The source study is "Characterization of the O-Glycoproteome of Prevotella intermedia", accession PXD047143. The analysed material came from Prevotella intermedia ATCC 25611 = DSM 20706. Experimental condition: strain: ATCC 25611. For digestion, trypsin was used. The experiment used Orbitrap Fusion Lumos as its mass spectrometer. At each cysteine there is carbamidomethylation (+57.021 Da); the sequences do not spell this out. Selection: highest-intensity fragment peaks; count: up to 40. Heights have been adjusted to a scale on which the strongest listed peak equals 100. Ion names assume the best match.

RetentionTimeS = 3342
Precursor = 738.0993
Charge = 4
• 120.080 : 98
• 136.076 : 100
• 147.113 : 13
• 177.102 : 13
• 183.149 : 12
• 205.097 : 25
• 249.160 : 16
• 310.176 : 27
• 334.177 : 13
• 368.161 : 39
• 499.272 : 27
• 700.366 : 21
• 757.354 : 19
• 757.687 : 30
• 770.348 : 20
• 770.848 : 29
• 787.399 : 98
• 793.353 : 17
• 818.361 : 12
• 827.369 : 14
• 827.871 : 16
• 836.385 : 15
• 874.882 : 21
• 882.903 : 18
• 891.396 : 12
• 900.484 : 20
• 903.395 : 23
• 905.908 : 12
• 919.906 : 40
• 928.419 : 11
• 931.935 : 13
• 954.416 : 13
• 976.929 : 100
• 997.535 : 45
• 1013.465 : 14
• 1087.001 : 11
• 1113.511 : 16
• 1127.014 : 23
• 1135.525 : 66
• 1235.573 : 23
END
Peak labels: immonium F = 120.080 | immonium Y = 136.076 | y1 = 147.113 | a2 = 177.102 | b2 = 205.097 | y2 = 310.176 | internal GYL = 334.177 | b3 = 368.161 | y9++ = 499.272 | y6 = 700.366 | y7 = 787.399 | y8 = 900.484 | y17++ = 931.935 | y9 = 997.535 | y18++ = 1013.465 | y19++ = 1087.001 | y20-NH3++ = 1127.014 | y20++ = 1135.525
Candidate: FGYLAQPFYVTVDNQGNPLSGSFVYK, carrying a calcium ion in place of two protons (+37.947 Da) at an undetermined site
Probability correct: 40%
Close rivals: n/a